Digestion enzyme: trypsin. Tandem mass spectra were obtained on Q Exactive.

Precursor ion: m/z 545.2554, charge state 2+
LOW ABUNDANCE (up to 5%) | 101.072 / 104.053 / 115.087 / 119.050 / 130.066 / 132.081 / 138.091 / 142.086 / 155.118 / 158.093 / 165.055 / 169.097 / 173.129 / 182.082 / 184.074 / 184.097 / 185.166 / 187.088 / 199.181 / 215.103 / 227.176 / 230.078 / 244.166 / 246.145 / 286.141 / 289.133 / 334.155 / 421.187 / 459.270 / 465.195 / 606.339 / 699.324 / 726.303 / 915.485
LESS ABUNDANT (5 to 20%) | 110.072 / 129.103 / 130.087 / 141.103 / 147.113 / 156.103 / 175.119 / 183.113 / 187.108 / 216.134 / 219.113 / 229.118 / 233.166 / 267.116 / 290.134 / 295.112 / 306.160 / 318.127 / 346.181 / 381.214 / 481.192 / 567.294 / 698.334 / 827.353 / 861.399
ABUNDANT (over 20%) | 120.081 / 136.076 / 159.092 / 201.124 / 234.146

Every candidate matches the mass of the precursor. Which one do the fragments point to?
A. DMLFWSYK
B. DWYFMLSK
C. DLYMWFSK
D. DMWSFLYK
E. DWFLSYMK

(C)
Counting the matched b and y ions gives 1 for A, 2 for B, 7 for C, 1 for D and 1 for E.

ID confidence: 99%
Peak identities: 104.053 (Imm-M), 120.081 (Imm-F), 129.103 (y1-H2O), 130.087 (y1-NH3), 136.076 (Imm-Y), 147.113 (y1), 159.092 (Imm-W), 201.124 (a2), 216.134 (y2-H2O), 229.118 (b2), 234.146 (y2), 267.116 (internal YM-CO), 290.134 (internal MW-CO), 295.112 (internal YM), 306.160 (internal WF-CO), 318.127 (internal MW), 334.155 (internal WF), 381.214 (y3), 421.187 (internal WFS), 465.195 (internal MWF), 481.192 (internal YMW), 567.294 (y4), 698.334 (y5), 861.399 (y6)